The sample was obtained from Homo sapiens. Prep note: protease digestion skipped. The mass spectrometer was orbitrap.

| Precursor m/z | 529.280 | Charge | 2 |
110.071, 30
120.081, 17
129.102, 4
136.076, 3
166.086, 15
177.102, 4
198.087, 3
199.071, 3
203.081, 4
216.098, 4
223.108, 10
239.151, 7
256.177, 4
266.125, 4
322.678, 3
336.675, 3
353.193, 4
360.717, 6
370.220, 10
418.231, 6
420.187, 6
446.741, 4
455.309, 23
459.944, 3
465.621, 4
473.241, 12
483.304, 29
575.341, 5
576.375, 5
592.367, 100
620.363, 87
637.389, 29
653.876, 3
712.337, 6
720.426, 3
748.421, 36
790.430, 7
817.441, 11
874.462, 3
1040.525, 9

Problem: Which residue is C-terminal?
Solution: Phenylalanine [F].

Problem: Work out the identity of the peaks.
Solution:
mz,ion
166.086,y1
223.108,y2
256.177,b2
370.220,b3
483.304,b4
620.363,b5
748.421,b6
418.231,b7 2+
446.741,b8 2+
420.187,y4-H2O
239.151,b2-NH3
353.193,b3-NH3
817.441,b7-H2O
874.462,b8-H2O
455.309,a4
592.367,a5
720.426,a6
198.087,internal-QS-H2O
216.098,internal-QS
266.125,internal-HQ
110.071,immonium H
120.081,immonium F

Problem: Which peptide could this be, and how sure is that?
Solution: VRNLHQSGF - 99%

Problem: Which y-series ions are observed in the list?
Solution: y1 and y2.

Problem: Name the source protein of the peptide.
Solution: Dihydropyrimidinase-related protein 2 (DPYSL2, Q16555), residues 531 to 539; it is shared, with other genes numbering 2.

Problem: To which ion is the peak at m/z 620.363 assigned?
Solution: mz=620.363; ion=b5; description=the first 5 residues (VRNLH), charge 1+

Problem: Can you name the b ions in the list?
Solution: b2, b3, b4, b5, b6, b7 and b8.